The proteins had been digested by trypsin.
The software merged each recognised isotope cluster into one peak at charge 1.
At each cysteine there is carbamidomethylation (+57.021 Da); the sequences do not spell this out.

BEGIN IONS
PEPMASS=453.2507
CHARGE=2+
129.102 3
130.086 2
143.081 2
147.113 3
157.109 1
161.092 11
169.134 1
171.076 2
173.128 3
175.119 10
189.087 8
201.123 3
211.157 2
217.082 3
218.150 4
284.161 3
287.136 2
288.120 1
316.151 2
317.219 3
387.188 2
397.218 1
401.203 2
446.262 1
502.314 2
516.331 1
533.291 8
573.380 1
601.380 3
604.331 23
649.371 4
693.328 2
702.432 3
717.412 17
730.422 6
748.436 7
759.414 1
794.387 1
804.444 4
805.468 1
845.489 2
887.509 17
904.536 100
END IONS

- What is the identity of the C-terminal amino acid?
  Lysine, K.

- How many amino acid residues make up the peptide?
  9 amino acid residues.

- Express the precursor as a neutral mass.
  It is 904.487 Da, since (m/z − 1.00728) × 2 gives that value.

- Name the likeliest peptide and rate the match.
  TSLASEVAK (0.99)

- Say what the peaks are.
  129.102 (y1-H2O); 130.086 (y1-NH3); 147.113 (y1); 161.092 (a2); 171.076 (b2-H2O); 189.087 (b2); 201.123 (y2-NH3); 218.150 (y2); 284.161 (b3-H2O); 288.120 (int ASE); 316.151 (int SEV); 317.219 (y3); 387.188 (int ASEV); 401.203 (int LASE); 446.262 (y4); 533.291 (y5); 604.331 (y6); 717.412 (y7); 804.444 (y8)

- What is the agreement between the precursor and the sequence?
  Calculated m/z: 453.2506; error: +0.3 ppm.

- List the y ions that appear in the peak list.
  y1, y2, y3, y4, y5, y6, y7 and y8.